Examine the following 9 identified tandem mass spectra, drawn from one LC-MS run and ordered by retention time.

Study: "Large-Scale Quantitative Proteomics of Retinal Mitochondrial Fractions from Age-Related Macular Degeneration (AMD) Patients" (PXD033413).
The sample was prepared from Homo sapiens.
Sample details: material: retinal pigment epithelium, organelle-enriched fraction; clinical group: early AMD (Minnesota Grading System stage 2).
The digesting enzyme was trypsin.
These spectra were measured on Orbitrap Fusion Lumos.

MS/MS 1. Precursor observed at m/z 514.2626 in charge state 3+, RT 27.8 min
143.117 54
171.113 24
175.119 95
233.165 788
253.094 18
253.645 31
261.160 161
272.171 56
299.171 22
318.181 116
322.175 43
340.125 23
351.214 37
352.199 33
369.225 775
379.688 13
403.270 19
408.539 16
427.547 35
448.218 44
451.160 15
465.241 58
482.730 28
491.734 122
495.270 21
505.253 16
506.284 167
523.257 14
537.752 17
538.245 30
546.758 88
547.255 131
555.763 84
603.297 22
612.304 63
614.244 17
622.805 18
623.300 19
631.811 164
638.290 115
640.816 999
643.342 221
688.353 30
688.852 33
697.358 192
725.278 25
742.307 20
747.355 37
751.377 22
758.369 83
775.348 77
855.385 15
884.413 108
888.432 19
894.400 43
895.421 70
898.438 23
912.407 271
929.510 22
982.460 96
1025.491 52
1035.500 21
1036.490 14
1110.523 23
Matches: {"FLGLQSHDHHPPR": 0.99}
Interpreted peaks: internal-LG-CO at 143.117, internal-LG at 171.113, y1 at 175.119, a2 at 233.165, internal-HD at 253.094, y4^2 at 253.645, b2 at 261.160, y2 at 272.171, internal-GLQ at 299.171, b3 at 318.181, y5^2 at 322.175, internal-SHD at 340.125, y3-H2O at 351.214, y3-NH3 at 352.199, y3 at 369.225, y6^2 at 379.688, y10^3 at 408.539, y11^3 at 427.547, y7^2 at 448.218, y12^3 at 465.241, y8-H2O^2 at 482.730, y8^2 at 491.734, y4 at 506.284, y9-H2O^2 at 546.758, y9-NH3^2 at 547.255, y9^2 at 555.763, y10-H2O^2 at 603.297, y10^2 at 612.304, y11-H2O^2 at 631.811, y11^2 at 640.816, y5 at 643.342, y12-H2O^2 at 688.353, y12-H2O^2+i at 688.852, y12^2 at 697.358, y6 at 758.369, y7 at 895.421, b8 at 898.438, y8 at 982.460, b9 at 1035.500, y9 at 1110.523

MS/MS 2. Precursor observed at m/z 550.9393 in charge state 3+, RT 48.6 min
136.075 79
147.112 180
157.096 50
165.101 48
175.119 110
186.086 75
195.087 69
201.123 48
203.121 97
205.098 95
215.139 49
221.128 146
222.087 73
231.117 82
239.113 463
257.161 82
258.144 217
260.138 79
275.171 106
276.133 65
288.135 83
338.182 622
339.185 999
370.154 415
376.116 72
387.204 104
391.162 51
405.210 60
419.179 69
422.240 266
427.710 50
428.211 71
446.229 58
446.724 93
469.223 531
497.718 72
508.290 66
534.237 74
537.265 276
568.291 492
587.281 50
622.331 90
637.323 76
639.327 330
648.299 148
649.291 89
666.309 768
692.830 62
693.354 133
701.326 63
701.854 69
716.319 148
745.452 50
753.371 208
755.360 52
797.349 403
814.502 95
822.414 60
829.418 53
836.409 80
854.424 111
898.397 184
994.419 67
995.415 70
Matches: {"TREEAELEANSVFR": 0.99}
Interpreted peaks: y1 at 175.119, y6-H2O^2 at 338.182, b3 at 387.204, y4 at 508.290, y10^2 at 568.291, b5 at 587.281, y5 at 622.331, b6 at 716.319, y7 at 822.414, b7 at 829.418
Probably mixed in: THMVVANTMEDFQK [z=3] - y1 at 147.112, b2 at 239.113, y2 at 275.171, b3 at 370.154, y3 at 422.240, b4 at 469.223, y4 at 537.265, b6 at 639.327, y5 at 666.309, b7 at 753.371, y6 at 797.349, b8 at 854.424, y7 at 898.397

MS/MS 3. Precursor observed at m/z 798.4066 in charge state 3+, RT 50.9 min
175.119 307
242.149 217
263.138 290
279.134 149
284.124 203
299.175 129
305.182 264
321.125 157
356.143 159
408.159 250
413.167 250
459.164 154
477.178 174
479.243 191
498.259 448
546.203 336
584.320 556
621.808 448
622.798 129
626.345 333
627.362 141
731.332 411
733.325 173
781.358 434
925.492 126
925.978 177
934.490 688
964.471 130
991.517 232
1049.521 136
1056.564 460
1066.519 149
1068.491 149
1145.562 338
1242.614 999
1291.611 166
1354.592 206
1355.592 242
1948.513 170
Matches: {"GPEELPTGNKKPPGFLPTNEDR": 0.90}
Interpreted peaks: y1 at 175.119, b3 at 284.124, internal-PEE at 356.143, b4 at 413.167, y11^2 at 621.808, y6 at 731.332, y17-H2O^2 at 925.492, y17-NH3^2 at 925.978, y17^2 at 934.490, y10 at 1145.562, y11 at 1242.614

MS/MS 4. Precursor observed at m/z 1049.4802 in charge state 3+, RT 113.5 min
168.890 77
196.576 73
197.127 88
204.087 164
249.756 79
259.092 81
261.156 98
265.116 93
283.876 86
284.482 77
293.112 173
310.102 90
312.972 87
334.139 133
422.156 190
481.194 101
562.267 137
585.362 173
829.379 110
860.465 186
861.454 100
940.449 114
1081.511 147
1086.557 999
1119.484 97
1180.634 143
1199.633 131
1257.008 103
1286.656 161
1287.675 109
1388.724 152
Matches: {"STYEEFVEGTGSLDEDTSLPEGLKDWNK": 0.90}
Interpreted peaks: internal-EE at 259.092, y2 at 261.156, internal-TY at 265.116, internal-YE at 293.112, b3-H2O at 334.139, internal-YEE at 422.156, b4 at 481.194, y4 at 562.267, y7 at 860.465, y20^2 at 1081.511, y9 at 1086.557, y10 at 1199.633, y11 at 1286.656

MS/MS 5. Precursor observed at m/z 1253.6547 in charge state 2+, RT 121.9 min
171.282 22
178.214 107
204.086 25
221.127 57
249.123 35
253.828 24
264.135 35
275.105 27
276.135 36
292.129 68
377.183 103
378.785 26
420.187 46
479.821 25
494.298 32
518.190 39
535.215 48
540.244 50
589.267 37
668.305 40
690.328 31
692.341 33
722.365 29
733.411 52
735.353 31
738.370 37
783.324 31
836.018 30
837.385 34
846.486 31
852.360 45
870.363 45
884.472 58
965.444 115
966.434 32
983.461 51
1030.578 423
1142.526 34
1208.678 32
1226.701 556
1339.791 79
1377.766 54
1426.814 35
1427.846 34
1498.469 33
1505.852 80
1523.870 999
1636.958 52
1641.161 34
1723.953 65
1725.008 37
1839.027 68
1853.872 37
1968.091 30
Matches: {"TFQYQDSLPSLPVPSLEESLKK": 0.99}
Interpreted peaks: a2 at 221.127, b2 at 249.123, internal-QY-CO at 264.135, internal-FQ at 276.135, internal-QY at 292.129, b3 at 377.183, internal-QYQ at 420.187, internal-PSLPV at 494.298, internal-QYQD at 535.215, b4 at 540.244, b5 at 668.305, y6 at 733.411, b6 at 783.324, y7 at 846.486, b7-H2O at 852.360, b7 at 870.363, b8-H2O at 965.444, b8-NH3 at 966.434, b8 at 983.461, y9 at 1030.578, y11-H2O at 1208.678, y11 at 1226.701, y12 at 1339.791, y13 at 1426.814, y14-H2O at 1505.852, y14 at 1523.870, y15 at 1636.958, y17 at 1839.027

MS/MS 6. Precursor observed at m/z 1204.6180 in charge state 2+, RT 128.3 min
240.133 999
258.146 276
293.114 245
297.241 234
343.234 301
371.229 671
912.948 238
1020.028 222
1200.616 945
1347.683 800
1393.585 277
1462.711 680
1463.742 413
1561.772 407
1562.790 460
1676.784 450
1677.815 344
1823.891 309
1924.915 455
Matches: {"GSLIITFDVDFPKEQLTEEAR": 0.99}
Interpreted peaks: b3-H2O at 240.133, b3 at 258.146, a4 at 343.234, b4 at 371.229, y10 at 1200.616, y11 at 1347.683, y12 at 1462.711, y13 at 1561.772, b14 at 1562.790, y14 at 1676.784, y15 at 1823.891, y16 at 1924.915

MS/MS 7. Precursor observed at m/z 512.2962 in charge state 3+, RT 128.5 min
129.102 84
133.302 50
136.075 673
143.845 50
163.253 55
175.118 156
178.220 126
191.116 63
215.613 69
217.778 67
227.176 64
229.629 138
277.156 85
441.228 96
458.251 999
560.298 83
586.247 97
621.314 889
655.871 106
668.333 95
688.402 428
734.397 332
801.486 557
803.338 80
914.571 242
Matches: {"KLFLGELIYPWR": 0.90}
Interpreted peaks: immonium Y at 136.075, y1 at 175.118, internal-LI at 227.176, y3^2 at 229.629, internal-IY at 277.156, y3-NH3 at 441.228, y3 at 458.251, y4 at 621.314, b6 at 688.402, y5 at 734.397, b7 at 801.486, b8 at 914.571

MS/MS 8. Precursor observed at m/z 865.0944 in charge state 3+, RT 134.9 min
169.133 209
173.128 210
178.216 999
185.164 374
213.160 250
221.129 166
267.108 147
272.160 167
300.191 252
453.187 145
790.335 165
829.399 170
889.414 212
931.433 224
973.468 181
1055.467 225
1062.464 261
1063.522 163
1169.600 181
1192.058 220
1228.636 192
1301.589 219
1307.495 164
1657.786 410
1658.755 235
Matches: {"VLSLAWEHPFLTHMFC(cam)TFQTK": 0.90}
Interpreted peaks: a2 at 185.164, b2 at 213.160, internal-SLA at 272.160, b3 at 300.191, internal-WEH at 453.187, y13^2 at 829.399, y14-NH3^2 at 889.414, y7 at 931.433, y8 at 1062.464, y13 at 1657.786

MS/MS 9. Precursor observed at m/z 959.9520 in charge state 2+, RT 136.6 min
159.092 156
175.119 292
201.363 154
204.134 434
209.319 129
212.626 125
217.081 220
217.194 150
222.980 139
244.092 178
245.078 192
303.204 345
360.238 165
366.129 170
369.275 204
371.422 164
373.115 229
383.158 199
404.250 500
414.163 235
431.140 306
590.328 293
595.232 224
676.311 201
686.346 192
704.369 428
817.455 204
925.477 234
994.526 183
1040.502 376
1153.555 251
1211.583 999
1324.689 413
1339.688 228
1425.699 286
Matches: {"YSDQTISC(cam)FLNWTVGK": 0.99}
Interpreted peaks: immonium W at 159.092, y2 at 204.134, internal-DQ at 244.092, y3 at 303.204, b3 at 366.129, y4 at 404.250, y5 at 590.328, b5 at 595.232, y6 at 704.369, y7 at 817.455, y10 at 1211.583